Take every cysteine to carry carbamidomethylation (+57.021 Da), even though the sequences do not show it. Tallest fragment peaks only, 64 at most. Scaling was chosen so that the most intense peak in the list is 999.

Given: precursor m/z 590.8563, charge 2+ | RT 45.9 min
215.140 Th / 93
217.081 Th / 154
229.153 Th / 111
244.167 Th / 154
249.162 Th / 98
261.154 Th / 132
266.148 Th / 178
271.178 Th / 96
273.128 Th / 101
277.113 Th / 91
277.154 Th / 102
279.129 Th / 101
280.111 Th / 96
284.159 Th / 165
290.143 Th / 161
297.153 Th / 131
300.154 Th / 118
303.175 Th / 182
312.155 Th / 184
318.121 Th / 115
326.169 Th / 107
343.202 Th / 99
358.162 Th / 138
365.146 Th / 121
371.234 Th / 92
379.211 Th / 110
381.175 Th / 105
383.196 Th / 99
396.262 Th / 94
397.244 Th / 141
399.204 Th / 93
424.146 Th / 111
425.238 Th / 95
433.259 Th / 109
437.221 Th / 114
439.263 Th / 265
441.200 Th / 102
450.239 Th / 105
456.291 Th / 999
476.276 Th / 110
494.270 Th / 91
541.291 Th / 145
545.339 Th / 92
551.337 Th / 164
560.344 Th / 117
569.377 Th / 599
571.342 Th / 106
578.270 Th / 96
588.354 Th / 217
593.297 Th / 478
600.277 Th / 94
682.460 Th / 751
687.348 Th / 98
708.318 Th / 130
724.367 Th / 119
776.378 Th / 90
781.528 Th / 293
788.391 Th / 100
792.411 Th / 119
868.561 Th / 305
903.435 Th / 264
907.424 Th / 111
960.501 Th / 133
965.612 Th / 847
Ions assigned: 266.148 is int. PSV-H2O, 271.178 is y2-NH3, 284.159 is int. PSV, 397.244 is int. PSVL, 439.263 is y4-NH3, 456.291 is y4, 569.377 is y5, 682.460 is y6, 781.528 is y7, 868.561 is y8, 965.612 is y9
Top candidate: QSPSVLIPALR 99%
Mods: none; Chemical formula: C53H93N15O15; Monoisotopic mass: 1179.6976 Da; Precursor error: +0.4 ppm; Matched intensity: 41%; Backbone bonds with an ion: 6 of 10; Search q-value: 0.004; Neutral mass: 1179.698 Da; Cleavage: one end was not made by the enzyme

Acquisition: The sample was prepared from Arabidopsis thaliana. Conditions of this sample: extract: IgG bead affinity purification, in-gel tryptic digest. The proteins underwent trypsin digestion. What were the spectra measured on? maXis.